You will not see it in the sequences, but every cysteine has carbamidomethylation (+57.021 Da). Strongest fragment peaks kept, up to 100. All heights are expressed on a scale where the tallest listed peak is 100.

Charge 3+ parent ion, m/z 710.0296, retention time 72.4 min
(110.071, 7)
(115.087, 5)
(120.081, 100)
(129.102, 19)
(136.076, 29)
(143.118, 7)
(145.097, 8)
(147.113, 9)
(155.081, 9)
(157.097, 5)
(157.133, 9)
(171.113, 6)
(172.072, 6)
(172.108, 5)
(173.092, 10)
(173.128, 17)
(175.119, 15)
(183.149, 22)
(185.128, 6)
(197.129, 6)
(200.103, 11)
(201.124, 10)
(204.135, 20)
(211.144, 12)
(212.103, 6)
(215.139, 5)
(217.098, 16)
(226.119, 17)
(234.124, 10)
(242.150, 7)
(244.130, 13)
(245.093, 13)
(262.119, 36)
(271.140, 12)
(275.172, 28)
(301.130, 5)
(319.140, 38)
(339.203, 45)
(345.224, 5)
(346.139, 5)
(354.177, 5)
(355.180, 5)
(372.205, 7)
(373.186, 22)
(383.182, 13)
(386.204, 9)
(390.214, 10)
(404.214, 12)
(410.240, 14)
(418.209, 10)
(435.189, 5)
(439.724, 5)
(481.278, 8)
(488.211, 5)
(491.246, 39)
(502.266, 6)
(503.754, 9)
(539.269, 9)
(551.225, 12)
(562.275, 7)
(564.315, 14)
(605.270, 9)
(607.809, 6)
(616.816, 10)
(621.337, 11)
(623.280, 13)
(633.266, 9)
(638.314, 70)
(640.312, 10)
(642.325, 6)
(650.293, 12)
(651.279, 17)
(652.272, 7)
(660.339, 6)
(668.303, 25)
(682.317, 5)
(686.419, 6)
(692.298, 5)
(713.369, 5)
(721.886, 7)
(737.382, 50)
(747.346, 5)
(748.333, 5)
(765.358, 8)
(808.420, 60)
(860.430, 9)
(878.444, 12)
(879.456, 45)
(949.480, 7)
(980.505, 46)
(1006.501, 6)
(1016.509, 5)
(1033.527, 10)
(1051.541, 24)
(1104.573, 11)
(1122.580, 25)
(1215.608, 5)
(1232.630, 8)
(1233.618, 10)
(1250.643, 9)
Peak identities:
147.11 → y1 +K
204.14 → y2 +G
275.17 → y3 +A
404.21 → y4 +E
491.25 → y5 +S
638.31 → y6 +F
737.38 → y7 +V
808.42 → y8 +A
879.46 → y9 +A
980.51 → y10 +T
1051.54 → y11 +A
1122.58 → y12 +A
1250.64 → y13 +Q
262.12 → b2 +FN
319.14 → b3 +G
418.21 → b4 +V
668.30 → b6 +SY
765.36 → b7 +P
878.44 → b8 +I
1006.50 → b9 +Q
129.10 → y1-H2O
386.20 → y4-H2O
1033.53 → y11-H2O
1104.57 → y12-H2O
1232.63 → y13-H2O
1233.62 → y13-NH3
616.82 → y13-H2O(2+)
721.89 → y15-H2O(2+)
245.09 → b2-NH3
301.13 → b3-H2O
488.21 → b5-NH3
650.29 → b6-H2O
651.28 → b6-NH3
747.35 → b7-H2O
748.33 → b7-NH3
860.43 → b8-H2O
234.12 → a2
390.21 → a4
640.31 → a6
143.12 → AV-CO internal
145.10 → AT-CO internal
155.08 → AT-H2O internal
157.10 → GV internal
171.11 → AV internal
172.07 → NG internal
172.11 → QA-CO internal
173.09 → AT internal
183.15 → PI-CO internal
200.10 → QA internal
211.14 → PI internal
226.12 → GVS-H2O internal
242.15 → IQ internal
244.13 → GVS internal
271.14 → NGV internal
339.20 → PIQ internal
410.24 → PIQA internal
435.19 → FSEA internal
481.28 → PIQAA internal
502.27 → YPIQ internal
120.08 → F immonium
136.08 → Y immonium
Top hit: FNGVSYPIQAATAAVFSEAGK - almost certain, 99%
Chemical formula: C97H146N24O30
Calculated monoisotopic mass: 2127.0637 Da
Precursor error: +1.5 ppm
Protein: LL-diaminopimelate aminotransferase (dapL, A0A857DJM9)
Stretches of unproven order: F1-N2, S5-Y6

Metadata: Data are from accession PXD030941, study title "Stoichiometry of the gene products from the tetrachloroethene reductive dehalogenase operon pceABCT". The material is from Dehalobacter restrictus. Protein digestion was performed with trypsin. Setup: Orbitrap Exploris 480, HCD.